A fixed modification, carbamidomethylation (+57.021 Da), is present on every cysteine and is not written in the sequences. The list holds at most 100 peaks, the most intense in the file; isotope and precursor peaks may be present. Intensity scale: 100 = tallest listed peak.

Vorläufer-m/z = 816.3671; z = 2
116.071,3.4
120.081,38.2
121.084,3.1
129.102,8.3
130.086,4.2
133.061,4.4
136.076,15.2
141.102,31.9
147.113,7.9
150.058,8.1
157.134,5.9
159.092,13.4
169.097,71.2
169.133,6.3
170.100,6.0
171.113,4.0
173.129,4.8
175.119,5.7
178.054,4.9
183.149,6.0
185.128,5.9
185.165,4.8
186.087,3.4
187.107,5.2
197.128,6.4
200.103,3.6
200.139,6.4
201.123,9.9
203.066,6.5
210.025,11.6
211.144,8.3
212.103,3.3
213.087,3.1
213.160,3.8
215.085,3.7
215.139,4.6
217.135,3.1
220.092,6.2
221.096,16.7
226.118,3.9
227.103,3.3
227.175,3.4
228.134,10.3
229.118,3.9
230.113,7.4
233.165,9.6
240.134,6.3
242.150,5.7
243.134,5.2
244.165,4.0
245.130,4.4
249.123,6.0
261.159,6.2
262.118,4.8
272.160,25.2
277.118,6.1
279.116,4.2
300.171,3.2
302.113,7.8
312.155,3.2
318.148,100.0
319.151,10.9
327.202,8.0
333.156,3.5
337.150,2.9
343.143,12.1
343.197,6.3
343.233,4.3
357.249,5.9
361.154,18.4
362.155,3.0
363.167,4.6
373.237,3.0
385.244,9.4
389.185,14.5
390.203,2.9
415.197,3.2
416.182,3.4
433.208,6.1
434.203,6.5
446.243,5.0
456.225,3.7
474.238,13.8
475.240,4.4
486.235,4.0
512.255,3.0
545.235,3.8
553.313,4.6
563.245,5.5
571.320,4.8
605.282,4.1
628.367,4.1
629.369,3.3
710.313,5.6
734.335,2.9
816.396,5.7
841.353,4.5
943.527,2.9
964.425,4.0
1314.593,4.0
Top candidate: MTQIMFETFNAPAM
ID confidence: high
Modifications: none
Formula: C72H110N16O21S3
Share of listed intensity explained: 36%
Bonds covered: 7 of 13
Protein: Beta-actin (PLOB_00035721, A0ABN8MVN0)
Residues: 120-133
Measured neutral mass: 1630.720 Da
Termini: one end was not made by the enzyme
Order not fixed by the main ion series: M1-Q3, F6-N10
What each peak is: 318.148: y3; 120.081: Imm-F; 361.154: b3; 221.096: y2; 389.185: y4; 474.238: b4; 343.143: b3-H2O; 319.151: y3 M+1; 150.058: y1; 434.203: TFNA internal; 240.134: APA internal; 343.197: TQI internal; 446.243: a4; 363.167: TFN internal; 475.240: b4 M+1; 605.282: b5; 964.425: b8-H2O; 1314.593: b11; 215.085: b2-H2O; 456.225: b4-H2O; 333.156: a3; 121.084: Imm-F M+1; 362.155: b3 M+1; 734.335: b6-H2O

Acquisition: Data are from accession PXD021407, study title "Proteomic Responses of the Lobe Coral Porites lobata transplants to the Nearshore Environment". Source organism: Porites lobata. The sample: material: coral fragment; extract: host S9 post-mitochondrial protein fraction, tryptic digest. Digestion of the proteins employed trypsin. Spectra from Q Exactive, fragmentation method HCD.